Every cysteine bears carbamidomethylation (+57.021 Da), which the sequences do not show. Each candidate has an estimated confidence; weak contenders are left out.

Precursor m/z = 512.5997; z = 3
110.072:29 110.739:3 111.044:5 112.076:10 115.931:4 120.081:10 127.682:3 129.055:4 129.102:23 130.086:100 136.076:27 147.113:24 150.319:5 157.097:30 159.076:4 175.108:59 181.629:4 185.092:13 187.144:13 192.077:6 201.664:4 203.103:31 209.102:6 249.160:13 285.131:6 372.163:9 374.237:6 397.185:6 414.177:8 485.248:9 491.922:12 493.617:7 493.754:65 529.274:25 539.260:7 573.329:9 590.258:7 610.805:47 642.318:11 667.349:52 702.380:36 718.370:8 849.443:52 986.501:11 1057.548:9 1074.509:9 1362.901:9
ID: TTLYAHFEQANIK (confident, 99%)
Modifications: none | Chemical formula: C70H106N18O21 | Calculated monoisotopic mass: 1534.7780 Da | Backbone bonds with an ion: 9 of 12 | From protein: Nucleoporin p54 (NUP54, Q7Z3B4) | Location: 259-271 | Order taken from the database: Q9-A10, N11-I12
Identified fragments: {"y1": 147.11, "y3": 374.24, "y5": 573.33, "y6": 702.38, "y7": 849.44, "y8": 986.50, "y8^2+": 493.75, "y9": 1057.55, "y9^2+": 529.27, "y10^2+": 610.81, "y11^2+": 667.35, "b2": 203.10, "y1-18": 129.10, "y1-17": 130.09, "y8-17^2+": 485.25, "b2-18": 185.09, "a2": 175.11, "internal-AH": 209.10, "internal-HF": 285.13, "internal-YAH": 372.16, "internal-HFE": 414.18, "immonium H": 110.07, "immonium F": 120.08, "immonium Y": 136.08}

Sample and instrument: Species of origin: Homo sapiens. How were the ions fragmented? By HCD.